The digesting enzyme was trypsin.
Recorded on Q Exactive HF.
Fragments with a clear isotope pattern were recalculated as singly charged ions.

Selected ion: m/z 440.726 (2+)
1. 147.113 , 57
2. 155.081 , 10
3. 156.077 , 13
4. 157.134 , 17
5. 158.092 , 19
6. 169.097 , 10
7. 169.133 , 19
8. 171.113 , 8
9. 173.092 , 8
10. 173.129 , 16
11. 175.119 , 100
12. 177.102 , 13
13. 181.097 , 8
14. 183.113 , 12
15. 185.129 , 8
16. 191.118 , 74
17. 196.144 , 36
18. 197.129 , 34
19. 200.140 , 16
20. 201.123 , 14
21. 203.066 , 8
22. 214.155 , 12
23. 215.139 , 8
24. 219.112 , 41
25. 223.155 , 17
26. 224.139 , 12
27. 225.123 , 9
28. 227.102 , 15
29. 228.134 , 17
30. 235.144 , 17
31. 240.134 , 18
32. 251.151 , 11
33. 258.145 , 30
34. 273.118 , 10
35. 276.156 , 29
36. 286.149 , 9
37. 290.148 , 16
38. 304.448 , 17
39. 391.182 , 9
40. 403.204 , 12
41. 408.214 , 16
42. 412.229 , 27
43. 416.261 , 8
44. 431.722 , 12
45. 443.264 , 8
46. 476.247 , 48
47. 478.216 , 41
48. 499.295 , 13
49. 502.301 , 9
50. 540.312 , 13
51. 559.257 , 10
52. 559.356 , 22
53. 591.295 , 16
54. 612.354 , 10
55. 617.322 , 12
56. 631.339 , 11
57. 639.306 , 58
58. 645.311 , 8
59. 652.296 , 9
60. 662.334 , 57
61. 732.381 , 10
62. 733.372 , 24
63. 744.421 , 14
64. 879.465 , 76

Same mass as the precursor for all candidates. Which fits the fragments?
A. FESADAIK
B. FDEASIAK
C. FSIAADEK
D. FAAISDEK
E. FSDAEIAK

Which one? D, FAAISDEK. Matched b and y ion counts: 2 for A, 2 for B, 4 for C, 9 for D and 2 for E.

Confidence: 90%
Peaks accounted for:
mz,ion
147.113,y1
276.156,y2
391.182,y3
478.216,y4
591.295,y5
662.334,y6
733.372,y7
219.112,b2
290.148,b3
258.145,y2-H2O
645.311,y6-NH3
191.118,a2
431.722,precursor-H2O^2+